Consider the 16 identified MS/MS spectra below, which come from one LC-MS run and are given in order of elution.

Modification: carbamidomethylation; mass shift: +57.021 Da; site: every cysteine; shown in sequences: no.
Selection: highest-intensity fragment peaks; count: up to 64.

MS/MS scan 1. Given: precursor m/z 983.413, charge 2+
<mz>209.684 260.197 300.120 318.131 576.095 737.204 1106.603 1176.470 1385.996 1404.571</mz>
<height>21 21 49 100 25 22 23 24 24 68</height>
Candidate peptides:
  SETMINNDNNNDNDDIK: fairly high
Identified fragments: 260.197: y2 | 300.120: b3-H2O | 318.131: b3 | 1176.470: y10 | 1404.571: y12

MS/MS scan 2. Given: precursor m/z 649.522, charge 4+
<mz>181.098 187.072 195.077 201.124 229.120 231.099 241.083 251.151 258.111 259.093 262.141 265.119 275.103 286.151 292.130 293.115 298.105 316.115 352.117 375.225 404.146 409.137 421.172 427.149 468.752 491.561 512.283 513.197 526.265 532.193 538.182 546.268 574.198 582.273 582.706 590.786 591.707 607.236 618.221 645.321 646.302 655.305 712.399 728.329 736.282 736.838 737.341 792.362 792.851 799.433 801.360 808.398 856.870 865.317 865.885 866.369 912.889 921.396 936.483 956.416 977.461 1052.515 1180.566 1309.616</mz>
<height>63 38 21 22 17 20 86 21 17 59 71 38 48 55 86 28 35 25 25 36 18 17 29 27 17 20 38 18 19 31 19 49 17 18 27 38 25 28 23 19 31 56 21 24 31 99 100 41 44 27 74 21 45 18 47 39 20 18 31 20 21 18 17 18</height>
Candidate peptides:
  YQEGEEEEEYEEDHSSIHIDK: high
Identified fragments: 187.072: internal EG | 201.124: internal SI | 229.120: internal ID | 231.099: internal EE-CO | 241.083: internal EE-H2O | 251.151: internal IH | 258.111: internal QE | 259.093: internal EE | 262.141: y2 | 265.119: internal EY-CO | 275.103: b2-NH3 | 292.130: b2 | 293.115: internal EY | 298.105: internal EGE-H2O | 316.115: internal EGE | 375.225: y3 | 404.146: b3-NH3 | 421.172: b3 | 468.752: y8++ | 491.561: y12+++ | 512.283: y4 | 526.265: y9++ | 582.273: y10-NH3++ | 590.786: y10++ | 607.236: b5 | 646.302: y11-H2O++ | 655.305: y11++ | 712.399: y6 | 728.329: y12-NH3++ | 736.282: b6 | 736.838: y12++ | 737.341: y12++ iso1 | 792.362: y13-H2O++ | 792.851: y13-NH3++ | 799.433: y7 | 801.360: y13++ | 856.870: y14-H2O++ | 865.317: b7 | 865.885: y14++ | 921.396: y15-H2O++ | 936.483: y8 | 1180.566: y10 | 1309.616: y11

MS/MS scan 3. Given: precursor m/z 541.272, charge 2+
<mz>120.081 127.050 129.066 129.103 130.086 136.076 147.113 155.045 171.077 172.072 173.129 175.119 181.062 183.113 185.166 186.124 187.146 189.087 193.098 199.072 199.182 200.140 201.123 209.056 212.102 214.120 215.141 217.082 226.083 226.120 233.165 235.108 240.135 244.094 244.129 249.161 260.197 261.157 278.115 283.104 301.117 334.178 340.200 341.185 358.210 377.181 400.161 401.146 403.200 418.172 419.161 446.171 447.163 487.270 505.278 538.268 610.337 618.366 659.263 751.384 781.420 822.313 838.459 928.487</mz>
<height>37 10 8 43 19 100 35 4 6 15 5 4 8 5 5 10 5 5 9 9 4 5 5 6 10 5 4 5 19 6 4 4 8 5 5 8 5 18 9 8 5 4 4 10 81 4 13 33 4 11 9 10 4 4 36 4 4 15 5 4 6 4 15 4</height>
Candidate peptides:
  ENGYIFPNK: high
Identified fragments: 120.081: F immonium | 129.103: y1-H2O | 130.086: y1-NH3 | 136.076: Y immonium | 147.113: y1 | 172.072: internal NG | 212.102: internal PN | 226.083: b2-H2O | 244.094: b2 | 244.129: y2-NH3 | 261.157: y2 | 283.104: b3-H2O | 301.117: b3 | 334.178: internal GYI | 340.200: y3-H2O | 341.185: y3-NH3 | 358.210: y3 | 446.171: b4-H2O | 487.270: y4-H2O | 505.278: y4 | 618.366: y5 | 781.420: y6 | 838.459: y7

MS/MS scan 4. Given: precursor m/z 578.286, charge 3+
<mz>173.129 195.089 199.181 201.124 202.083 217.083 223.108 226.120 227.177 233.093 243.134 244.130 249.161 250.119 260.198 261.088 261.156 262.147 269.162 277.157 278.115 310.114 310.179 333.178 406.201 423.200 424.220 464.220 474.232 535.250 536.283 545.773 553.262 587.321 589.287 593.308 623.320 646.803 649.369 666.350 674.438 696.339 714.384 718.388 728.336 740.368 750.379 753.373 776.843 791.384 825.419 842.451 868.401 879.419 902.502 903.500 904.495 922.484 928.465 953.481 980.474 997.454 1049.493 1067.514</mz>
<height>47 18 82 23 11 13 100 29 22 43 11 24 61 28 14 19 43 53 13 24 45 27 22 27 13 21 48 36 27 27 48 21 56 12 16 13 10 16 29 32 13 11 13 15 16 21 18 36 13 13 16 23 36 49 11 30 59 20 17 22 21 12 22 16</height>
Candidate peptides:
  LLGHDISEDSLEYNK: high
Identified fragments: 199.181: a2 | 227.177: b2 | 244.130: y2-NH3 | 261.156: y2 | 310.114: internal GHD | 406.201: internal LEY | 423.200: internal LGHD | 424.220: y3 | 535.250: y4-H2O | 536.283: b5 | 553.262: y4 | 649.369: b6 | 666.350: y5 | 718.388: b7-H2O | 753.373: y6 | 868.401: y7 | 980.474: b9 | 997.454: y8 | 1049.493: b10-H2O | 1067.514: b10

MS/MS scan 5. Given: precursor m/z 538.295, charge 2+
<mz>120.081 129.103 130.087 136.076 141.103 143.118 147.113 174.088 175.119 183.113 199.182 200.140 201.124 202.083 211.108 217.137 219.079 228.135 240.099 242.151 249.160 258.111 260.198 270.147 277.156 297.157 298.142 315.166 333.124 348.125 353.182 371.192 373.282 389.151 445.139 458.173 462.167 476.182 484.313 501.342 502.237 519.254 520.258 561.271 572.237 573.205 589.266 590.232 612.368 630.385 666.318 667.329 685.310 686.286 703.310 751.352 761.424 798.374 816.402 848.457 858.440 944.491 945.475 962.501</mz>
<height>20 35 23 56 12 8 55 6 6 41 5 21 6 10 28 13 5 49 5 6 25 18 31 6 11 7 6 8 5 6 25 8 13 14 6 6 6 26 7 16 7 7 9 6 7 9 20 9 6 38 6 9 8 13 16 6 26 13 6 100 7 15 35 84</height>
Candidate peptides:
  INSMEQIIK: high
Identified fragments: 129.103: y1-H2O | 130.087: y1-NH3 | 147.113: y1 | 174.088: internal NS-CO | 200.140: a2 | 202.083: internal NS | 211.108: b2-NH3 | 219.079: internal SM | 228.135: b2 | 240.099: internal EQ-H2O | 242.151: internal QI | 258.111: internal EQ | 260.198: y2 | 297.157: b3-H2O | 298.142: b3-NH3 | 315.166: b3 | 333.124: internal NSM | 348.125: internal SME | 353.182: internal EQI-H2O | 371.192: internal EQI | 373.282: y3 | 389.151: internal MEQ | 462.167: internal NSME | 476.182: internal SMEQ | 484.313: y4-NH3 | 501.342: y4 | 502.237: internal MEQI | 612.368: y5-H2O | 630.385: y5 | 686.286: b6-NH3 | 703.310: b6 | 761.424: y6 | 816.402: b7 | 848.457: y7 | 944.491: y8-H2O | 945.475: y8-NH3 | 962.501: y8

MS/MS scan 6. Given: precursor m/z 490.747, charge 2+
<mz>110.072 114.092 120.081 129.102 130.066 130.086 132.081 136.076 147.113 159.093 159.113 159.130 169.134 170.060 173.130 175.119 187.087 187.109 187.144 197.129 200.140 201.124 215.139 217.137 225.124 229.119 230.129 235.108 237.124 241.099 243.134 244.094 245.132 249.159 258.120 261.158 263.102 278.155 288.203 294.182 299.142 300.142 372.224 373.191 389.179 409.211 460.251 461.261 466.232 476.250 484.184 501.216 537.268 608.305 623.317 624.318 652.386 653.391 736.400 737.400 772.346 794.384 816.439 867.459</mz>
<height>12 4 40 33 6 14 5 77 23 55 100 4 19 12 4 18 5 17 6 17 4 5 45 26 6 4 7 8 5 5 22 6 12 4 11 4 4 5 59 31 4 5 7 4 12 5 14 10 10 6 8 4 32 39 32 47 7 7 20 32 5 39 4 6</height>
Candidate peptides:
  SVWAAGDFK: high
Identified fragments: 120.081: F immonium | 129.102: y1-H2O | 130.086: y1-NH3 | 147.113: y1 | 159.093: W immonium | 159.113: a2 | 187.109: b2 | 244.094: internal AGD | 294.182: y2 | 373.191: b3 | 389.179: y7-NH3++ | 409.211: y3 | 466.232: y4 | 537.268: y5 | 608.305: y6 | 794.384: y7

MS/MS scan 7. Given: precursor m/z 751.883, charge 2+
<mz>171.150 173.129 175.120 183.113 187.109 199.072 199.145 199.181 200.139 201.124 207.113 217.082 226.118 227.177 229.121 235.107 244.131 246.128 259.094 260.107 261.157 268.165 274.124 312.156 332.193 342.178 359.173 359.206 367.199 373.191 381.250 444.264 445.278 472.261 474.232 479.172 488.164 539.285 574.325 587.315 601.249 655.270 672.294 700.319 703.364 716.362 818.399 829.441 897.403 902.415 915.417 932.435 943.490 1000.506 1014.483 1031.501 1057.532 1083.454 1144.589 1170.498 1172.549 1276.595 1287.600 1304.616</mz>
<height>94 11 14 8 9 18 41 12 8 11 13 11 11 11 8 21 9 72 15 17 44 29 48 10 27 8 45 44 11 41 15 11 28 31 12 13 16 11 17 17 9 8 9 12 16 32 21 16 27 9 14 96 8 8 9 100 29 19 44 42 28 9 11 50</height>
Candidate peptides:
  VVCLVNDEELANK: high
Identified fragments: 171.150: a2 | 199.145: b2 | 244.131: y2-NH3 | 246.128: internal CL-CO | 259.094: internal EE | 260.107: internal VC | 261.157: y2 | 274.124: internal CL | 332.193: y3 | 359.173: b3 | 373.191: internal VCL | 444.264: a4 | 445.278: y4 | 472.261: b4 | 488.164: internal NDEE | 574.325: y5 | 703.364: y6 | 818.399: y7 | 915.417: y8-NH3 | 932.435: y8 | 1014.483: y9-NH3 | 1031.501: y9 | 1144.589: y10 | 1287.600: y11-NH3 | 1304.616: y11

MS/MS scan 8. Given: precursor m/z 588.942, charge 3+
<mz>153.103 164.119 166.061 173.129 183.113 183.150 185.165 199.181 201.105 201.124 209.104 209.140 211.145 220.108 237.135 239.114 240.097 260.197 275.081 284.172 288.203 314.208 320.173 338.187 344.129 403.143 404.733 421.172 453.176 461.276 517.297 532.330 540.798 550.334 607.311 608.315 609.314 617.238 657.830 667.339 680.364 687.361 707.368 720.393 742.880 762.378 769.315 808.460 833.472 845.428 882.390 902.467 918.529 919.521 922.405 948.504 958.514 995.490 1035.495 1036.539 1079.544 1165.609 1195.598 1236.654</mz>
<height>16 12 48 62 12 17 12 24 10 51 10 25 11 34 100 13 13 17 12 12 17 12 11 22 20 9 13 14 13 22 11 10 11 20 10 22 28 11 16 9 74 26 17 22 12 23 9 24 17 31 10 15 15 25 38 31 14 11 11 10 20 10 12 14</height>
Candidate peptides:
  NCQVDLLCSYDLHK: fairly high
Identified fragments: 275.081: b2 | 284.172: y2 | 403.143: b3 | 617.238: b5 | 762.378: y6 | 922.405: y7 | 1035.495: y8
Likely co-fragmented peptide: VHTVLISTQHAEDIKYEQLK (4+, m/z 588.82): 237.135: b2 | 260.197: y2 | 517.297: y4 | 550.334: b5 | 680.364: y5 | 808.460: y6 | 1165.609: y9 | 1236.654: y10

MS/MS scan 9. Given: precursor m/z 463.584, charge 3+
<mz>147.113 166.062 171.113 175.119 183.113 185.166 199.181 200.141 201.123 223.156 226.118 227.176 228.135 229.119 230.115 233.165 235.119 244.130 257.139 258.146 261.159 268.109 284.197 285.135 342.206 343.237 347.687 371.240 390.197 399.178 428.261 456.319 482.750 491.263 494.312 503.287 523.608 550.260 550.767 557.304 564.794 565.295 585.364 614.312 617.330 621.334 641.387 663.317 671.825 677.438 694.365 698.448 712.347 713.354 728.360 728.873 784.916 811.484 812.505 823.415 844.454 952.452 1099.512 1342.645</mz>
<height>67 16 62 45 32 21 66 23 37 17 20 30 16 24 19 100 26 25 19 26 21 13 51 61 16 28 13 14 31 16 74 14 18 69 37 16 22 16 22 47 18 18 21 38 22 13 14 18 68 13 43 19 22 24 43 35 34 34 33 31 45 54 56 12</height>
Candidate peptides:
  FLFHNLNINEK: high
Identified fragments: 147.113: y1 | 233.165: a2 | 258.146: y2-H2O | 261.159: b2 | 390.197: y3 | 399.178: internal FHN | 482.750: y8-NH3++ | 491.263: y8++ | 503.287: y4 | 557.304: b9++ | 564.794: y9++ | 565.295: y9++ iso1 | 617.330: y5 | 621.334: y10++ | 844.454: y7
Likely co-fragmented peptide: IGILIDKFEEHEGPVR (4+, m/z 463.76): 171.113: b2 | 175.119: y1 | 284.197: b3 | 371.240: y3 | 428.261: y4 | 694.365: y6 | 952.452: y8 | 1342.645: y11

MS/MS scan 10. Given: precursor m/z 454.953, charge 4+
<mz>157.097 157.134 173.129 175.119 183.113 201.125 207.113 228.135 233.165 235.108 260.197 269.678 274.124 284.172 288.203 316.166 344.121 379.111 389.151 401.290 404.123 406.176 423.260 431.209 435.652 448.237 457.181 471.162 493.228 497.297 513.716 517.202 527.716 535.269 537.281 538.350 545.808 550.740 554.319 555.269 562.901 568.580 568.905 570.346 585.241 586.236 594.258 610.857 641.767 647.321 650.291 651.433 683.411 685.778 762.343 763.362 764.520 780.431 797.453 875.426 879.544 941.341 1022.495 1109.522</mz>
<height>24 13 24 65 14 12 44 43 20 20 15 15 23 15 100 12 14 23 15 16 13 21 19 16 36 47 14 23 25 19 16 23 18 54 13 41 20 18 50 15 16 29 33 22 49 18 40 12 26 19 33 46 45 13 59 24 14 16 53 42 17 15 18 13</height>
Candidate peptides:
  VKFCSCCPGWSAMAR: fairly high
Identified fragments: 175.119: y1 | 431.209: y4-NH3 | 448.237: y4 | 535.269: b4 | 641.767: b10++ | 875.426: y8
Likely co-fragmented peptide: GSLNNDIIHLLR (3+, m/z 455.59): 288.203: y2 | 401.290: y3 | 538.350: y4 | 651.433: y5 | 764.520: y6 | 879.544: y7

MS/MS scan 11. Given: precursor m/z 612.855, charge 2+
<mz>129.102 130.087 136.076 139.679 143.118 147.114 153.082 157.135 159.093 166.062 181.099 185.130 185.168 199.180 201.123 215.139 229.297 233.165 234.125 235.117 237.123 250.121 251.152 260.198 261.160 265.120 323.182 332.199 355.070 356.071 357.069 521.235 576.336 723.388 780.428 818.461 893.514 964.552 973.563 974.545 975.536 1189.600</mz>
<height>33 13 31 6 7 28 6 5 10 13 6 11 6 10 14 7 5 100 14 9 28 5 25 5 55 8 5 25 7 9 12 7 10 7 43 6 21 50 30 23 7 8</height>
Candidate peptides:
  FIALGFSTGALK: high
Identified fragments: 129.102: y1-H2O | 130.087: y1-NH3 | 147.114: y1 | 157.135: internal IA-CO | 185.130: internal IA | 233.165: a2 | 260.198: y2 | 261.160: b2 | 332.199: b3 | 576.336: y6 | 780.428: y8 | 893.514: y9 | 964.552: y10

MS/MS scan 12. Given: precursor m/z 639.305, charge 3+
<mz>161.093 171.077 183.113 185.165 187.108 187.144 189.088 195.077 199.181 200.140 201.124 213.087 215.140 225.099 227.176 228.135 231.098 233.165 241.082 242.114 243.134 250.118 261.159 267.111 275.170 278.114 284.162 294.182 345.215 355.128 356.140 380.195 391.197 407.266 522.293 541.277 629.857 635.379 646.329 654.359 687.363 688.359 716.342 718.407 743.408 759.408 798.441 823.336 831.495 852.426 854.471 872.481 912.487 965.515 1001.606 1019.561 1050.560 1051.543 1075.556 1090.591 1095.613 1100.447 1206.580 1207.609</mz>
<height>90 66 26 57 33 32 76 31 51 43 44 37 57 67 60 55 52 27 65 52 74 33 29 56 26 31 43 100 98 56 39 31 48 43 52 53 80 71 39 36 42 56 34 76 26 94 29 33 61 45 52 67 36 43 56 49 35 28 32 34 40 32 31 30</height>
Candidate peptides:
  EENISHMYNYLDIFK: high
Identified fragments: 231.098: a2 | 241.082: b2-H2O | 294.182: y2 | 355.128: b3-H2O | 356.140: internal SHM | 391.197: internal NYL | 407.266: y3 | 522.293: y4 | 635.379: y5 | 798.441: y6 | 823.336: b7-H2O | 912.487: y7 | 1075.556: y8 | 1100.447: b9-H2O | 1206.580: y9
Likely co-fragmented peptide: STLEINYLQSLLHEQK (3+, m/z 639.35): 189.088: b2 | 275.170: y2 | 541.277: y4 | 654.359: y5 | 854.471: y7 | 1095.613: y9

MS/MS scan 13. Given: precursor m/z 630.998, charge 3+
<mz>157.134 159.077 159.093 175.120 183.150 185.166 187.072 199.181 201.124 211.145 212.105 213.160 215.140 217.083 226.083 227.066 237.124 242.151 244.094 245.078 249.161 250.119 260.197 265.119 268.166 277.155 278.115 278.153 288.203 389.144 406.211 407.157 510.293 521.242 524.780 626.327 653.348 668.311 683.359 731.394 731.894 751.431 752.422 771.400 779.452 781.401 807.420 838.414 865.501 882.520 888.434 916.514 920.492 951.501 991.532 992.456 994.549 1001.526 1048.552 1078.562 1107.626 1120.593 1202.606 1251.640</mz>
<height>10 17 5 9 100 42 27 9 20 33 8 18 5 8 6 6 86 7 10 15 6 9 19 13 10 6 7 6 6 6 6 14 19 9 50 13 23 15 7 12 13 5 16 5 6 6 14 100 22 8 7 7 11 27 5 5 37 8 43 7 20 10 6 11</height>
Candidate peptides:
  TYENYLIELVNNHLR: high
Identified fragments: 175.120: y1 | 237.124: a2 | 265.119: b2 | 288.203: y2 | 389.144: internal YEN-H2O | 407.157: internal YEN | 653.348: y5 | 752.422: y6 | 865.501: y7 | 994.549: y8 | 1107.626: y9
Likely co-fragmented peptide: ADEDPIMGFHQMFLLK (3+, m/z 631.31): 187.072: b2 | 260.197: y2 | 779.452: y6 | 916.514: y7 | 1120.593: y9 | 1251.640: y10

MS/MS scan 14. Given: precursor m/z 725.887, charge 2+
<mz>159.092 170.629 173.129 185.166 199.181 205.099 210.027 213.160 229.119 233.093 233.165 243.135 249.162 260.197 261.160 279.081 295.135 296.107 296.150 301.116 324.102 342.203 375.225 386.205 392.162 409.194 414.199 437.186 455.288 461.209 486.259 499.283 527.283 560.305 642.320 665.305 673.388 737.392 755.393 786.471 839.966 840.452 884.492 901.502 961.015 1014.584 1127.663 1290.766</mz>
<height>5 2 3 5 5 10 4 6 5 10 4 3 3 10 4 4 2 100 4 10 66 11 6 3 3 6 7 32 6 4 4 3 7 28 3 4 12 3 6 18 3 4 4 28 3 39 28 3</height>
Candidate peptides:
  CYILDLIGQDIK: high
Identified fragments: 229.119: internal LD | 260.197: y2 | 296.107: a2 | 301.116: internal GQD | 324.102: b2 | 342.203: internal ILD | 375.225: y3 | 409.194: a3 | 414.199: internal IGQD | 437.186: b3 | 455.288: internal ILDL | 486.259: y4-NH3 | 499.283: y9-NH3++ | 560.305: y5 | 673.388: y6 | 786.471: y7 | 901.502: y8 | 1014.584: y9 | 1127.663: y10

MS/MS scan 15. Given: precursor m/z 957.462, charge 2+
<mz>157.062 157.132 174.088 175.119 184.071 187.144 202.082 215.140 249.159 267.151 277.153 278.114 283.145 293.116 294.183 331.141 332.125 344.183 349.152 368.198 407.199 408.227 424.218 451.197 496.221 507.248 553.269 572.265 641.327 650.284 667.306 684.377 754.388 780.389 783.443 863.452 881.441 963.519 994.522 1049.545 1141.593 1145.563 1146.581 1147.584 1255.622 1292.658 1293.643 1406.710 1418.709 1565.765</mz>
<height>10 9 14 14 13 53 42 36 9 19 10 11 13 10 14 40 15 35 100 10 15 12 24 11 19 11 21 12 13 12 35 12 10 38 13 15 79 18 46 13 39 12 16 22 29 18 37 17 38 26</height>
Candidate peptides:
  NSFFYNFITLNENYK: high
Identified fragments: 174.088: a2 | 184.071: b2-H2O | 202.082: b2 | 278.114: internal YN | 331.141: b3-H2O | 332.125: b3-NH3 | 349.152: b3 | 407.199: y3-NH3 | 424.218: y3 | 496.221: b4 | 553.269: y4 | 650.284: y5-NH3 | 667.306: y5 | 780.389: y6 | 881.441: y7 | 994.522: y8 | 1141.593: y9 | 1255.622: y10 | 1418.709: y11 | 1565.765: y12
Likely co-fragmented peptide: TLEYISDNLNDLINFK (2+, m/z 956.49): 215.140: b2 | 294.183: y2 | 344.183: b3 | 408.227: y3 | 507.248: b4 | 1292.658: y11

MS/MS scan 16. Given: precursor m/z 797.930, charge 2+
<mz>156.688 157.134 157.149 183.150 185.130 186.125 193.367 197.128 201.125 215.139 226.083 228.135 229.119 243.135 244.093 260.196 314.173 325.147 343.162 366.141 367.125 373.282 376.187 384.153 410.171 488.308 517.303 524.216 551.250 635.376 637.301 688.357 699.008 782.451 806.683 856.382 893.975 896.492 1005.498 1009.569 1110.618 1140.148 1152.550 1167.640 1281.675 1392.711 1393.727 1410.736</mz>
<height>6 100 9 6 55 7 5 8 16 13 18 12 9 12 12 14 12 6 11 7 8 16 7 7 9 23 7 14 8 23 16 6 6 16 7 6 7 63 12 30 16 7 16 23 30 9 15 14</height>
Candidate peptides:
  ALENGTINFFDLLK: high
Identified fragments: 157.134: a2 | 185.130: b2 | 197.128: internal TI-H2O | 201.125: internal DL-CO | 215.139: internal TI | 226.083: internal EN-H2O | 228.135: internal IN | 229.119: internal DL | 243.135: internal LE | 244.093: internal EN | 260.196: y2 | 314.173: b3 | 373.282: y3 | 376.187: internal FDL | 410.171: internal FFD | 488.308: y4 | 524.216: internal NFFD | 635.376: y5 | 782.451: y6 | 896.492: y7 | 1009.569: y8 | 1110.618: y9 | 1167.640: y10 | 1281.675: y11 | 1392.711: y12-H2O | 1393.727: y12-NH3 | 1410.736: y12

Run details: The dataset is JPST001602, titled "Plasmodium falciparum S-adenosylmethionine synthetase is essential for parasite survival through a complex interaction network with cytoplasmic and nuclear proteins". Experimental condition: organism: Plasmodium falciparum; strain: NF54; extract: streptavidin pull-down of biotinylated proteins; method: nanoLC-MS/MS Orbitrap Exploris 480 DDA positive mode. The protease used was trypsin. Frag. method: HCD.